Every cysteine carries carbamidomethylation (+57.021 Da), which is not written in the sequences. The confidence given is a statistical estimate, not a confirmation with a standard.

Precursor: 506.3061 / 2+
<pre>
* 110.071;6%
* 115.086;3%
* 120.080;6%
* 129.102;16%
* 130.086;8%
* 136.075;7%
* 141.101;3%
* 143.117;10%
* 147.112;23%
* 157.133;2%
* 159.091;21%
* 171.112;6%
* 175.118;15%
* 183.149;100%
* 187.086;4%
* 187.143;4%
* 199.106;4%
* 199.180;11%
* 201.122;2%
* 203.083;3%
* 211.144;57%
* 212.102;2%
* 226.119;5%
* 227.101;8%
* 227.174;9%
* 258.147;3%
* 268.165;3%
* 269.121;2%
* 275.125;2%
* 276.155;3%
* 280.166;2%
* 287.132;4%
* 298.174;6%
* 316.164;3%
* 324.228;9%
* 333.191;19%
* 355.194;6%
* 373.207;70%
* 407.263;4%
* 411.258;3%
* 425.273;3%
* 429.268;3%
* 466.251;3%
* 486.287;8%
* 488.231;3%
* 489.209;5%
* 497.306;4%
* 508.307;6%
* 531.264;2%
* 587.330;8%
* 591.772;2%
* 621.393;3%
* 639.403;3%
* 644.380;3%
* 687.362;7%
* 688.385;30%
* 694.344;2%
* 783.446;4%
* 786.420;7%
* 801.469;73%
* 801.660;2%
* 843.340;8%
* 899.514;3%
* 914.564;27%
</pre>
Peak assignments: 147.11 y1+; 276.16 y2+; 373.21 y3+; 486.29 y4+; 688.39 y6+; 801.47 y7+; 211.14 b2+; 324.23 b3+; 425.27 b4+; 639.40 b6+; 129.10 y1-H2O+; 130.09 y1-NH3+; 258.15 y2-H2O+; 355.19 y3-H2O+; 407.26 b4-H2O+; 508.31 b5-H2O+; 621.39 b6-H2O+; 183.15 a2+; 497.31 prec-H2O++; 199.11 int(PE-CO); 199.18 int(LL-CO); 227.10 int(PE); 227.17 int(LL); 429.27 int(LLTT)
Ranking: {"PLLTTLPEK": 0.99}
Mods: none | Error: -3.5 ppm | Explained intensity: 66% | Bond coverage: 7 of 8 | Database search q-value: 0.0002 | Neutral mass: 1010.598 Da | Order not shown by the fragments: P1-L2

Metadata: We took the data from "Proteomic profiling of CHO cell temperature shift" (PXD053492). The sample material stems from Cricetulus griseus. Enzymatic digestion was performed using trypsin. Tandem mass spectra were obtained on Orbitrap Eclipse by means of HCD fragmentation.